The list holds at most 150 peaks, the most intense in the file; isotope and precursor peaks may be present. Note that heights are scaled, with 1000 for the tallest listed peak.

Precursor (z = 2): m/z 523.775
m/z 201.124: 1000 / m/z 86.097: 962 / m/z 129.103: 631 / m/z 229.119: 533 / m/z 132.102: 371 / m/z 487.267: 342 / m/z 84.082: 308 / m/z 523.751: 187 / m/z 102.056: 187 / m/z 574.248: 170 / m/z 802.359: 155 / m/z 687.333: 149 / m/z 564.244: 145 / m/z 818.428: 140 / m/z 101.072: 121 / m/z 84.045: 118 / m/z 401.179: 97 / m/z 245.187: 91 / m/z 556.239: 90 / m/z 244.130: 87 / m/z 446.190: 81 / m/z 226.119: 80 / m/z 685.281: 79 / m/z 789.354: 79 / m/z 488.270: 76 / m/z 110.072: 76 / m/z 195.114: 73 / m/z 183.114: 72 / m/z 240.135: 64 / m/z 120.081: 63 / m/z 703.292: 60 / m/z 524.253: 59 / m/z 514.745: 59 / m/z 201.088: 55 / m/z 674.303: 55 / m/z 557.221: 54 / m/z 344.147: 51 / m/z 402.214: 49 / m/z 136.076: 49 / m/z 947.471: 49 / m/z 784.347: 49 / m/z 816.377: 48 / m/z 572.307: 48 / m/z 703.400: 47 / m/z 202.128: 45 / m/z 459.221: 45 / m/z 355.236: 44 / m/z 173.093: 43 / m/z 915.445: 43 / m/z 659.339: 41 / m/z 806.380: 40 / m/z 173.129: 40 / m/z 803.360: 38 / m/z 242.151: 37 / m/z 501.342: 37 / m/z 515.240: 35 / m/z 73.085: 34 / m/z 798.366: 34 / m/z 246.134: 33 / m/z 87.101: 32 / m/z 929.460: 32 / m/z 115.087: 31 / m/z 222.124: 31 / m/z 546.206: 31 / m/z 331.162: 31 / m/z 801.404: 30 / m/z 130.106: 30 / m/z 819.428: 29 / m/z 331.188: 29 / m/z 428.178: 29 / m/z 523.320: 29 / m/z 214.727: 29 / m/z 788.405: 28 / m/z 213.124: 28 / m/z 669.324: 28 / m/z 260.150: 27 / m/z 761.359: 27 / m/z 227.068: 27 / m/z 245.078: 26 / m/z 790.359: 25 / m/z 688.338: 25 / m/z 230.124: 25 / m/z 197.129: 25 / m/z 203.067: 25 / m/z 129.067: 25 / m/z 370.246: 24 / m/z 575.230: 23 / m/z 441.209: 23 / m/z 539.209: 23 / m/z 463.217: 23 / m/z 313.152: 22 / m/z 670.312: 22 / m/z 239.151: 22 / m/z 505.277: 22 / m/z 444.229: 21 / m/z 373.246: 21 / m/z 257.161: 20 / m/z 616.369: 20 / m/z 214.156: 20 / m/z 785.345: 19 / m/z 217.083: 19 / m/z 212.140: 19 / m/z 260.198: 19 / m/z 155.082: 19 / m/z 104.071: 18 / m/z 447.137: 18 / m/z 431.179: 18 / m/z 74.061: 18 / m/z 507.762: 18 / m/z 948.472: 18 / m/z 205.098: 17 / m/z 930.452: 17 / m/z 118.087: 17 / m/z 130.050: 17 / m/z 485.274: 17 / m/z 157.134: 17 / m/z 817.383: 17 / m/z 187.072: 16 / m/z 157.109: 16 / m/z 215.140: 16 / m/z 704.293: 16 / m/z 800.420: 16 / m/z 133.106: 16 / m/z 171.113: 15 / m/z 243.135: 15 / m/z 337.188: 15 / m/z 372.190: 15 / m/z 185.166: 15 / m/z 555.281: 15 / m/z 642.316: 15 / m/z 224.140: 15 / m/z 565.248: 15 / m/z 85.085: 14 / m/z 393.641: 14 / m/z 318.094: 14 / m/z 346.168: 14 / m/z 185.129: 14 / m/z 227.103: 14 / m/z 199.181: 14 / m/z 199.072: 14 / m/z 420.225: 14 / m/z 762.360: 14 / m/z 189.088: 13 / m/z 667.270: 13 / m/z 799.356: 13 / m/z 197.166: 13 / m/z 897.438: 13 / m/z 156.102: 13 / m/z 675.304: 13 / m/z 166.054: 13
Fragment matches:
201.12	a2
86.10	immonium L/I
229.12	b2
132.10	y1
84.08	immonium K-NH3
102.06	immonium E
802.36	b7
818.43	y7
101.07	immonium Q
84.05	immonium E-H2O
245.19	y2
244.13	internal DK
446.19	internal DSDK
674.30	b6
344.15	b3
947.47	y8
784.35	b7-H2O
703.40	y6
202.13	a2 iso1
459.22	internal SDKQ
355.24	y3-H2O
915.45	b8
803.36	b7 iso1
242.15	internal QL
501.34	y4
87.10	immonium L/I iso1
929.46	y8-H2O
546.21	b5
331.16	internal SDK
801.40	y7-NH3
819.43	y7 iso1
227.07	internal ED-H2O
245.08	internal ED
230.12	b2 iso1
203.07	internal DS
370.25	internal KQL
313.15	internal SDK-H2O
373.25	y3
257.16	internal KQ
616.37	y5
214.16	internal QL-CO
785.35	b7-H2O iso1
217.08	internal ED-CO
447.14	internal EDSD
431.18	b4
948.47	y8 iso1
930.45	y8-NH3
485.27	internal DKQL
800.42	y7-H2O
133.11	y1 iso1
372.19	internal DKQ
85.09	immonium K-NH3 iso1
318.09	internal DSD
897.44	b8-H2O
675.30	b6 iso1
Suggested sequence: VEDSDKQLL 0.99
Mods: none
Theoretical neutral mass: 1045.5292 Da
Explained intensity: 55%
Source protein: Mitochondrial disaggregase (CLPB, Q9H078)
Location: 653-661
Measured neutral mass: 1045.535 Da
Order not shown by the fragments: none

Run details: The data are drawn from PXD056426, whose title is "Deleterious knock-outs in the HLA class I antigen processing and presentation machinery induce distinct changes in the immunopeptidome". Sample source (organism): Homo sapiens. Recorded for this sample: strain: HAP1; material: cultured cells; extract: HLA class I immunopeptides (W6/32 immunoprecipitation). The experiment did not involve protease digestion of the sample. Instrument: Q Exactive HF (fragmentation by HCD).